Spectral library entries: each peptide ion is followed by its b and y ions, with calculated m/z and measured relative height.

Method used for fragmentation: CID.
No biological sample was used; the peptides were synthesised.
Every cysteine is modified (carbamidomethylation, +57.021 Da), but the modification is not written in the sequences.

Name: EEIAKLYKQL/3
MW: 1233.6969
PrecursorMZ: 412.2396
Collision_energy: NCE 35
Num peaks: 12
132.102 2 y1
276.163 3 y4(2+)
332.705 7 y5(2+)
388.255 12 y3
396.753 35 y6(2+)
424.232 9 b7(2+)
432.271 100 y7(2+)
488.813 34 y8(2+)
551.319 27 y4
552.308 10 b9(2+)
553.334 18 y9(2+)
664.403 2 y5

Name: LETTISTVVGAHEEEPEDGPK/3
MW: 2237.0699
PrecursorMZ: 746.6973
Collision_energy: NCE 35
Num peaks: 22
243.134 5 b2
301.187 3 y3
344.182 2 b3
445.229 1 b4
558.313 7 b5
583.752 4 y10(2+)
619.270 2 y11(2+)
642.309 3 y6
645.345 3 b6
647.781 14 y12(2+)
697.315 15 y13(2+)
771.352 1 y7
797.373 10 y15(2+)
798.891 3 b15(2+)
840.889 69 y16(2+)
897.431 22 y17(2+)
900.395 1 y8
947.955 21 y18(2+)
969.452 1 b18(2+)
998.479 100 y19(2+)
1029.437 1 y9
1063.000 4 y20(2+)

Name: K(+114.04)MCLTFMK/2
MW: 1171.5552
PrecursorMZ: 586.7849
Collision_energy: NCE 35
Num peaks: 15
263.638 1 y4(2+)
278.153 19 y2
320.180 1 y5(2+)
374.186 31 b2
425.222 27 y3
448.212 30 b6(2+)
526.269 35 y4
534.216 14 b3
639.353 22 y5
647.300 18 b4
748.348 15 b5
799.384 100 y6
895.416 69 b6
930.425 17 y7
1026.457 27 b7

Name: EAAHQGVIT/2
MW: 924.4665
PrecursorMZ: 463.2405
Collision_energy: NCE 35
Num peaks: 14
205.095 2 b4(2+)
233.150 62 y2
332.218 3 y3
347.169 6 b7(2+)
389.239 17 y4
398.719 3 y8(2+)
403.711 100 b8(2+)
409.183 3 b4
517.298 3 y5
594.263 3 b6
654.357 5 y6
693.331 57 b7
725.394 5 y7
806.416 49 b8

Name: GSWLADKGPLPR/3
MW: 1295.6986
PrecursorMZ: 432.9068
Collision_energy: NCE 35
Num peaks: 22
145.061 2 b2
241.658 10 y4(2+)
270.169 8 y5(2+)
272.172 6 y2
331.140 10 b3
334.216 9 y6(2+)
379.695 9 b7(2+)
385.256 90 y3
391.730 13 y7(2+)
408.206 15 b8(2+)
427.248 100 y8(2+)
444.224 12 b4
456.732 1 b9(2+)
482.309 14 y4
483.790 49 y9(2+)
513.274 3 b10(2+)
515.261 3 b5
539.330 9 y5
576.830 43 y10(2+)
630.288 1 b6
758.383 2 b7
815.405 4 b8

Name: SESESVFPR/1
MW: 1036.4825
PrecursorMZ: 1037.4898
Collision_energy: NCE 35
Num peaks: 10
419.240 7 y3
433.157 2 b4
518.309 3 y4
520.189 2 b5
605.341 71 y5
619.257 2 b6
734.383 4 y6
766.325 2 b7
821.415 100 y7
950.458 2 y8